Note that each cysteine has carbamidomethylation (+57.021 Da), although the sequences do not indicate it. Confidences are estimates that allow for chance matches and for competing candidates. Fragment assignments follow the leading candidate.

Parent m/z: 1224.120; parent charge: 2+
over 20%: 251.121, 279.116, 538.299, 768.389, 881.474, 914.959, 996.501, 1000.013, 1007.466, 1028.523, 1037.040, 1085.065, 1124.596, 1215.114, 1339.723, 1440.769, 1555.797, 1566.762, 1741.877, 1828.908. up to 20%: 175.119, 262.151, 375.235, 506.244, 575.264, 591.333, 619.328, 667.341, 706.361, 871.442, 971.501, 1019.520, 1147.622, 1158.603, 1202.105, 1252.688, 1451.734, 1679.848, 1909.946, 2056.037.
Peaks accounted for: parent-H2O²⁺ at 1215.11 | y(18)²⁺ at 1028.52 | y(12) at 1440.77 | y(7) at 881.47 | y(19)²⁺ at 1085.07 | y(8) at 996.50 | y(9) at 1124.60 | y(13) at 1555.80 | y(15) at 1828.91 | y(15)²⁺ at 914.96 | y(4) at 538.30 | b(2) at 279.12 | y(14) at 1741.88 | y(11) at 1339.72 | b(9) at 1007.47 | y(17)²⁺ at 1000.01 | y(6) at 768.39 | b(14) at 1566.76 | a(2) at 251.12 | b(5) at 506.24 | b(13) at 1451.73 | a(6) at 591.33 | y(10) at 1252.69 | b(6) at 619.33 | y(1) at 175.12 | y(16)²⁺ at 971.50 | y(5) at 667.34 | y(18) at 2056.04 | y(2) at 262.15 | y(20)²⁺ at 1158.60 | y(14)²⁺ at 871.44 | y(3) at 375.24 | b(7) at 706.36 | b(17) at 1909.95 | b(15) at 1679.85 | y(18)-H2O²⁺ at 1019.52
Putative IDs:
1. MFIGGLSWDTSKKDLTEYLSR - 99%
Formula: C110H171N27O34S
Theoretical neutral mass: 2446.2202 Da
Matched intensity: 89%
Source protein: Heterogeneous nuclear ribonucleoprotein D-like (HNRNPDL, O14979)
Protein positions: 150-170
Neutral mass: 2446.225 Da

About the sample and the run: Sample from Homo sapiens. Cleavage enzyme: trypsin. Peptide fragmentation: HCD.